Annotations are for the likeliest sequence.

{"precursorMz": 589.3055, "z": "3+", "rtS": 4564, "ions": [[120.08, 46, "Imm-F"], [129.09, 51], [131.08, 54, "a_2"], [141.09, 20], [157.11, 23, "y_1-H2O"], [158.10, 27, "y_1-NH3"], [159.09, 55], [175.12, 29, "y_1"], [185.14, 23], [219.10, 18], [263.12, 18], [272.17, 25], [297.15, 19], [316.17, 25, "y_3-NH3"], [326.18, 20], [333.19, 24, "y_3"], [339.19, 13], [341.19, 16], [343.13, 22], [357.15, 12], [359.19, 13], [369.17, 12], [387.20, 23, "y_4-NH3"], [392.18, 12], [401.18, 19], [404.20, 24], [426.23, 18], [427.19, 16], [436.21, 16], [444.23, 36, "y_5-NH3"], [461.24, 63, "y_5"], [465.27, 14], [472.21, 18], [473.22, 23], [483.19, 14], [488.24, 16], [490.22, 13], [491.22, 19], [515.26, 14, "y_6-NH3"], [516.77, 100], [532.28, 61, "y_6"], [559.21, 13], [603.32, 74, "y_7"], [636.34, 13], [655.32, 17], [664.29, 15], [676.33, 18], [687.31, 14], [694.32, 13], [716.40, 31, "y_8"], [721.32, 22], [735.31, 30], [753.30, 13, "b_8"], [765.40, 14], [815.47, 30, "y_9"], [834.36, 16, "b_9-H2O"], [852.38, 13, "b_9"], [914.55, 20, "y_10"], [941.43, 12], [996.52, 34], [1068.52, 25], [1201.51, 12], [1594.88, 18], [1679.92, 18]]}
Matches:
1) SASDFSSAVVVLAAGAGTR	99%
Elemental formula: C75H124N22O27 | Calculated mass: 1764.9006 Da | Mass error: -3.4 ppm | Intensity explained: 40% | Source protein: Bifunctional protein GlmU (glmU, Q8NRU8) | Location: 2-20 | Taxon: Corynebacterium glutamicum | Precursor neutral mass: 1764.895 Da | Order not fixed by the main ion series: S1-A8, G15-A16, G17-T18

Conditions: The material is from Corynebacterium glutamicum ATCC 13032. Sample conditions: strain: ATCC 13032; genotype: wild type; material: cells; medium: glucose minimal medium; time: late exponential phase; treatment: regular iron; dose: 36 µM iron. enzyme=trypsin. MS instrument: TripleTOF 6600.